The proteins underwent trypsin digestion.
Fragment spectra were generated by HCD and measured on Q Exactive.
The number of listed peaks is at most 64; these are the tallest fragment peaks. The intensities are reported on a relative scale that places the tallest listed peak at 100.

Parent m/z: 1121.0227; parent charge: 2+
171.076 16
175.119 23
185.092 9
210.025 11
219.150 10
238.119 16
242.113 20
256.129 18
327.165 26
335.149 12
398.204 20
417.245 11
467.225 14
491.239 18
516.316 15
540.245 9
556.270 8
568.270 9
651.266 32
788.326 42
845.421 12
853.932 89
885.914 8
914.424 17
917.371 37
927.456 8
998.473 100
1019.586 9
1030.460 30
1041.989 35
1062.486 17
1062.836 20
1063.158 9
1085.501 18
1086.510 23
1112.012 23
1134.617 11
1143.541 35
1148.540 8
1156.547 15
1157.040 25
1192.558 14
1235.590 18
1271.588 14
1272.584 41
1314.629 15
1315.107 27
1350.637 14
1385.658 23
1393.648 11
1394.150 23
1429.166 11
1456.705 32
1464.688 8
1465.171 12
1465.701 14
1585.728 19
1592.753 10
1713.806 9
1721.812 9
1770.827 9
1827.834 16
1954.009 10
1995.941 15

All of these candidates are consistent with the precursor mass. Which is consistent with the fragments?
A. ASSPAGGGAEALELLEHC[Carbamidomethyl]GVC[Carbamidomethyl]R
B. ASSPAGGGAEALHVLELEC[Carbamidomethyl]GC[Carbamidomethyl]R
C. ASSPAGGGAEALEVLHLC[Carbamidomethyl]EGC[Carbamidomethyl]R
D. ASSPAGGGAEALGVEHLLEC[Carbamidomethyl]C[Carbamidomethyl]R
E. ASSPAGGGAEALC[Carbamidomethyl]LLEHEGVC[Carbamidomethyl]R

Choose A, ASSPAGGGAEALELLEHC[Carbamidomethyl]GVC[Carbamidomethyl]R. Count the b and y ions that match: 21 for A, 16 for B, 16 for C, 15 for D and 16 for E.

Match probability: 99%
Fragment ions: y1 at 175.119 | SP internal at 185.092 | SPA-H2O internal at 238.119 | SPA internal at 256.129 | y2 at 335.149 | y4 at 491.239 | y5 at 651.266 | y6 at 788.326 | y16^2 at 885.914 | y17^2 at 914.424 | y7 at 917.371 | y19^2 at 998.473 | y8 at 1030.460 | y20^2 at 1041.989 | y21^2 at 1085.501 | parent-H2O^2 at 1112.012 | y9 at 1143.541 | y10 at 1272.584 | y11 at 1385.658 | y12 at 1456.705 | y13 at 1585.728 | y15 at 1713.806 | y16 at 1770.827 | y17 at 1827.834 | y19 at 1995.941